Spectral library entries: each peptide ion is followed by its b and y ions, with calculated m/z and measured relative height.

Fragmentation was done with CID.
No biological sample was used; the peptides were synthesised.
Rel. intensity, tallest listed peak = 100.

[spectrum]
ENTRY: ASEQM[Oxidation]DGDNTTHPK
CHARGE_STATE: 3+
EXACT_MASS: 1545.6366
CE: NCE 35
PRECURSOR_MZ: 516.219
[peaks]
{159.076, 10} = b_2
{244.166, 17} = y_2
{288.119, 3} = b_3
{349.185, 7} = y_6(2+)
{381.224, 7} = y_3
{406.698, 10} = y_7(2+)
{416.178, 7} = b_4
{435.209, 45} = y_8(2+)
{482.272, 14} = y_4
{492.723, 76} = y_9(2+)
{563.213, 3} = b_5
{566.240, 24} = y_10(2+)
{583.320, 10} = y_5
{630.270, 38} = y_11(2+)
{652.246, 21} = b_12(2+)
{678.240, 14} = b_6
{694.791, 100} = y_12(2+)
{697.363, 7} = y_6
{735.261, 14} = b_7
{738.307, 38} = y_13(2+)
{850.288, 3} = b_8
{869.411, 3} = y_8

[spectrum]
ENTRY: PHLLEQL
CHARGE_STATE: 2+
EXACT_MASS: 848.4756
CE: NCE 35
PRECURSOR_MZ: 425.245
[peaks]
{132.102, 18} = y_1
{235.119, 26} = b_2
{260.160, 22} = y_2
{295.668, 4} = b_5(2+)
{348.203, 20} = b_3
{359.698, 100} = b_6(2+)
{389.203, 17} = y_3
{461.287, 38} = b_4
{502.287, 15} = y_4
{590.330, 56} = b_5
{615.371, 4} = y_5
{718.388, 98} = b_6

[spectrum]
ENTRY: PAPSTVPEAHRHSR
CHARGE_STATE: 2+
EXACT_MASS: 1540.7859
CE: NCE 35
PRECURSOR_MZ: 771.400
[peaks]
{262.151, 5} = y_2
{266.150, 2} = b_3
{353.182, 4} = b_4
{399.210, 36} = y_3
{454.230, 8} = b_5
{495.255, 10} = y_8(2+)
{544.789, 17} = y_9(2+)
{553.298, 9} = b_6
{555.311, 4} = y_4
{595.313, 11} = y_10(2+)
{638.829, 4} = y_11(2+)
{640.828, 4} = b_12(2+)
{650.351, 4} = b_7
{687.355, 100} = y_12(2+)
{692.370, 5} = y_5
{722.874, 23} = y_13(2+)
{763.407, 60} = y_6
{892.450, 1} = y_7
{987.489, 3} = b_10
{989.502, 62} = y_8
{1088.571, 6} = y_9
{1143.591, 12} = b_11
{1276.651, 3} = y_11
{1280.649, 5} = b_12
{1367.682, 18} = b_13
{1373.703, 4} = y_12

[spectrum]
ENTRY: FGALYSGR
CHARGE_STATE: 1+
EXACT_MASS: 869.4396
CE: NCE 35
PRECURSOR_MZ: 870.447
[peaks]
{276.134, 41} = b_3
{319.172, 16} = y_3
{389.218, 16} = b_4
{482.236, 64} = y_4
{552.282, 100} = b_5
{595.320, 74} = y_5
{639.314, 16} = b_6
{666.357, 56} = y_6
{696.335, 48} = b_7
{723.378, 72} = y_7

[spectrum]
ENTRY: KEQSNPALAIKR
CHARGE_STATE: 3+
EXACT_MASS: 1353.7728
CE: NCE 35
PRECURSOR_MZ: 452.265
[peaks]
{175.119, 8} = y_1
{208.653, 1} = y_3(2+)
{244.171, 9} = y_4(2+)
{258.145, 2} = b_2
{294.143, 5} = b_5(2+)
{300.713, 18} = y_5(2+)
{303.214, 11} = y_2
{342.669, 28} = b_6(2+)
{378.188, 17} = b_7(2+)
{384.758, 21} = y_7(2+)
{386.203, 3} = b_3
{416.298, 31} = y_3
{434.730, 6} = b_8(2+)
{441.780, 4} = y_8(2+)
{470.248, 5} = b_9(2+)
{485.296, 10} = y_9(2+)
{487.335, 79} = y_4
{549.325, 28} = y_10(2+)
{587.278, 64} = b_5
{600.419, 100} = y_5
{613.846, 60} = y_11(2+)
{671.456, 6} = y_6
{755.368, 27} = b_7
{768.509, 8} = y_7
{868.452, 5} = b_8
{939.489, 2} = b_9
{969.584, 2} = y_9
{1052.573, 1} = b_10

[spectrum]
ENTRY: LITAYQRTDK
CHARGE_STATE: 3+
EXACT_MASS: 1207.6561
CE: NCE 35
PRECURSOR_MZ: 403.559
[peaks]
{227.175, 10} = b_2
{441.227, 2} = y_7(2+)
{491.751, 100} = y_8(2+)
{548.293, 5} = y_9(2+)

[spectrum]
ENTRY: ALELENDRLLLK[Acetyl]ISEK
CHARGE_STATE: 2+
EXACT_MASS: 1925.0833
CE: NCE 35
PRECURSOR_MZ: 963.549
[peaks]
{276.155, 2} = y_2
{314.171, 4} = b_3
{363.187, 40} = y_3
{427.255, 3} = b_4
{476.271, 38} = y_4
{527.780, 2} = b_9(2+)
{556.298, 5} = b_5
{571.369, 6} = y_9(2+)
{584.322, 4} = b_10(2+)
{628.882, 1} = y_10(2+)
{646.377, 52} = y_5
{670.341, 6} = b_6
{685.904, 20} = y_11(2+)
{725.917, 18} = b_12(2+)
{750.425, 5} = y_12(2+)
{759.461, 38} = y_6
{782.459, 3} = b_13(2+)
{785.368, 9} = b_7
{806.967, 77} = y_13(2+)
{825.975, 5} = b_14(2+)
{871.488, 20} = y_14(2+)
{872.545, 16} = y_7
{890.496, 2} = b_15(2+)
{928.030, 6} = y_15(2+)
{941.469, 16} = b_8
{985.629, 8} = y_8
{1054.553, 19} = b_9
{1141.730, 53} = y_9
{1167.637, 63} = b_10
{1256.757, 6} = y_10
{1280.721, 100} = b_11
{1370.800, 10} = y_11
{1450.826, 79} = b_12
{1499.843, 7} = y_12
{1563.911, 66} = b_13
{1612.927, 3} = y_13
{1650.943, 16} = b_14
{1779.985, 17} = b_15